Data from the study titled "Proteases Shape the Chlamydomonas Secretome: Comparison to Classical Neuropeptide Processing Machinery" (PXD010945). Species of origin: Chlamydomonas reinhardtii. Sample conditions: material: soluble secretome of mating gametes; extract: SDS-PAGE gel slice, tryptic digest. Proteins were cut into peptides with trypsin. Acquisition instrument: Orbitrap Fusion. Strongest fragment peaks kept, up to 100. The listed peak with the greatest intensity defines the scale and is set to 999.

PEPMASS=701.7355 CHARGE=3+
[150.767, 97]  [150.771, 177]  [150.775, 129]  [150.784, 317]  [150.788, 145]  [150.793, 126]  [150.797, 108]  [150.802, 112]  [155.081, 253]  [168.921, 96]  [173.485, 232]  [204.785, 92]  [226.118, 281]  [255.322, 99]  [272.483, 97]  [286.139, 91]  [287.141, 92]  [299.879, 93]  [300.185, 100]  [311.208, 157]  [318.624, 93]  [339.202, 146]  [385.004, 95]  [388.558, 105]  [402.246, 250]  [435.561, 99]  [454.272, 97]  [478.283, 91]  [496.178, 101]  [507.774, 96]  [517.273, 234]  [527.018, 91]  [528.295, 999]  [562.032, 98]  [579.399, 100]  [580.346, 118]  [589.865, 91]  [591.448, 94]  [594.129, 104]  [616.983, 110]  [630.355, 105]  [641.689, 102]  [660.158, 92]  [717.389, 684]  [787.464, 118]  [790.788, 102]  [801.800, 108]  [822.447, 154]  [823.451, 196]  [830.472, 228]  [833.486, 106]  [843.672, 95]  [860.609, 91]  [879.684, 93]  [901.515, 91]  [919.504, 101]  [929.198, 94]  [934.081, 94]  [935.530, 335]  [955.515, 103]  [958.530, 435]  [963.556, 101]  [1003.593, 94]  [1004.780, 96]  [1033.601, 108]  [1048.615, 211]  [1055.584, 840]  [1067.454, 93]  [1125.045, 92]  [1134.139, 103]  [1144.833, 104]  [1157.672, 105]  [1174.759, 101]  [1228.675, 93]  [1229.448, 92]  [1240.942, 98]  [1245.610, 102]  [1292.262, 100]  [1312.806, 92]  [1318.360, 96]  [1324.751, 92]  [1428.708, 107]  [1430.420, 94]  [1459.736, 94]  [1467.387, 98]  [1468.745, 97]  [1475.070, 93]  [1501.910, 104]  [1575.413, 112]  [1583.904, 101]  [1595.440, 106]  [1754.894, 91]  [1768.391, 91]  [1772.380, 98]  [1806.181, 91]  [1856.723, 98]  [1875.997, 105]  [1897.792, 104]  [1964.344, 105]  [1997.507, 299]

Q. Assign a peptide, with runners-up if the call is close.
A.
1) LAAGPVAGAGGLLPGAISLDLNR (near certain, 99%)

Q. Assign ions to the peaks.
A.
| m/z | ion |
|---|---|
| 226.12 | internal-AGP |
| 339.20 | internal-LPGA |
| 402.25 | y3+ |
| 517.27 | y4+ |
| 528.30 | y10++ |
| 580.35 | b7+ |
| 630.36 | y5+ |
| 717.39 | y6+ |
| 822.45 | b11+ |
| 830.47 | y7+ |
| 901.52 | y8+ |
| 935.53 | b12+ |
| 958.53 | y9+ |
| 1048.62 | b13+ |
| 1055.58 | y10+ |

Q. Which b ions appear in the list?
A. b7, b11, b12 and b13.

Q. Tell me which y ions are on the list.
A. y3, y4, y5, y6, y7, y8, y9 and y10.

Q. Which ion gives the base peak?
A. m/z 528.295 corresponds to y10++, i.e. the last 10 residues (PGAISLDLNR), charge 2+.